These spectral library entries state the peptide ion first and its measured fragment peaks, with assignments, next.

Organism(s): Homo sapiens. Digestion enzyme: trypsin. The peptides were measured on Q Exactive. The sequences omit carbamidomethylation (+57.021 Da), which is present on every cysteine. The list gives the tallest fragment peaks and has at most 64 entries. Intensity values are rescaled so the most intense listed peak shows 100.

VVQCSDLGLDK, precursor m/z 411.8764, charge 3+
120.081=4
129.066=1
129.102=10 y1-H2O
130.087=6 y1-NH3
134.027=2
136.076=1
147.113=10 y1
155.081=2
171.149=14 a2
172.072=2
173.128=5
175.119=8
179.049=2
181.060=2
199.144=6 b2
201.124=2
205.064=4
215.140=3
218.151=2
228.134=3 internal-VQ
242.150=10
244.130=3 y2-H2O
245.802=2
256.129=16
262.140=26 y2
275.606=3
284.125=5
299.172=3
300.130=7
306.156=3
315.202=17
327.203=8 b3
363.098=5 internal-CSD
365.111=7
369.199=4
375.225=11 y3
378.728=13
381.235=8
382.136=7
390.242=5
416.265=6
422.744=5
432.245=100 y4
443.751=12
473.144=10
487.308=8
499.795=11
500.293=41
516.287=8
535.812=17
545.330=31 y5
639.627=12
Posterior probability: 99%

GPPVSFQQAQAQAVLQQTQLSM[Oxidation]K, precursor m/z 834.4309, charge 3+
120.081=2 Imm-F
127.087=3 a2
136.076=1
145.097=1
155.082=2 b2
163.107=2
178.054=7
179.037=1
200.103=4 internal-QA
202.530=1
210.026=11
211.009=5
215.139=24
241.958=2
242.151=3 internal-LQ
252.134=8 b3
257.125=2 internal-QQ
260.041=3
271.140=2 internal-AQA
294.148=3 y2
323.208=9 a4
328.162=4 internal-QQA
341.144=4
351.204=12 b4
369.223=5
381.179=7 y3
438.234=6 b5
494.264=6 y4
585.305=7 b6
595.325=7
622.318=7 y5
640.380=9
655.829=9
656.329=25
673.308=10
723.367=20 y6
961.464=44 y8-H2O
979.489=55 y8
1040.511=72 b10
1092.573=100 y9
1222.602=54 b12-NH3
Posterior probability: 99%